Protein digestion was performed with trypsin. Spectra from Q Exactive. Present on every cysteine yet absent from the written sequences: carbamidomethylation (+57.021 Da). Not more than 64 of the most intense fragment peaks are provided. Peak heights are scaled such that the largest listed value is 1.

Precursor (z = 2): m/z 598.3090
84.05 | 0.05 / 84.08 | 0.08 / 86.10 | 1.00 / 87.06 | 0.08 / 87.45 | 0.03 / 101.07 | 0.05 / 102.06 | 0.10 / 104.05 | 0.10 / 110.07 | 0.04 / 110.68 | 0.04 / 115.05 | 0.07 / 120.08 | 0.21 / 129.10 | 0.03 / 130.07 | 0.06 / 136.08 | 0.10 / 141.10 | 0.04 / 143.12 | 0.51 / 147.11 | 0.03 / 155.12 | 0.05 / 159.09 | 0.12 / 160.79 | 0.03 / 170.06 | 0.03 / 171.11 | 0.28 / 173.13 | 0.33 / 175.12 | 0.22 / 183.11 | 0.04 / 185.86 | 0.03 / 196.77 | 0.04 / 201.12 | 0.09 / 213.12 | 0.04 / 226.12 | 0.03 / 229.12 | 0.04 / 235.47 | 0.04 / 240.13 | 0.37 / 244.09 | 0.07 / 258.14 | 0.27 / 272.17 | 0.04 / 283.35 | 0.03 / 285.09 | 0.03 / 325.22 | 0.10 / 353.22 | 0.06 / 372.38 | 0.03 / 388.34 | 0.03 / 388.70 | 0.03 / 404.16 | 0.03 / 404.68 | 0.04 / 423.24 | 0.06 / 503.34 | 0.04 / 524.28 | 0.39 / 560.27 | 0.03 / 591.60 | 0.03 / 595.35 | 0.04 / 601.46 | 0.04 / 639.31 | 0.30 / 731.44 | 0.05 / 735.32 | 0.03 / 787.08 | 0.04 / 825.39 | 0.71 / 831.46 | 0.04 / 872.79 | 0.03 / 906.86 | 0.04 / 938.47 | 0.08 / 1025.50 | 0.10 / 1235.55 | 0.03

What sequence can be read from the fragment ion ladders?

Since the precursor at m/z 598.3090 has charge 2+, its neutral mass is 1194.603 Da.

Stepping through the y ions from the C-terminus, beginning from water plus a proton (19.018):
y1 175.12: +156.10 = R
y3 423.24: +248.12 = possibly F + T (order not shown)
y4 524.28: +101.04 = T
y5 639.31: +115.03 = D
y6 825.39: +186.08 = W
y7 938.47: +113.08 = L/I
y8 1025.50: +87.03 = S
Remaining mass between the last y ion and MH+: 170.11 = possibly A + V, or G + L/I (order not shown)

The b ladder begins at 1.007 (a proton) and is read from the N-terminus:
b2 171.11: +170.10 = possibly A + V, or G + L/I (order not shown)
b3 258.14: +87.03 = S

Result: [170.10]SLWDT[248.12]R, incomplete where a mass is shown. Each L may be isoleucine.

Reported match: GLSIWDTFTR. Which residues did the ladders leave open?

GL weighs 170.106, for the gap of 170.10.
FT weighs 248.116, for the gap of 248.12.
Calculated mass 1194.603 Da; observed 1194.603 Da.

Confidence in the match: firm, 99%
Fragment matches: 86.10 (Imm-L/I), 825.39 (y6), 143.12 (a2), 524.28 (y4), 240.13 (b3-H2O), 173.13 (LS-CO internal), 639.31 (y5), 171.11 (b2), 258.14 (b3), 175.12 (y1), 120.08 (Imm-F), 159.09 (Imm-W), 1025.50 (y8), 201.12 (LS internal), 938.47 (y7), 353.22 (b4-H2O), 423.24 (y3), 183.11 (LS-H2O internal), 404.68 (y6-NH3²⁺)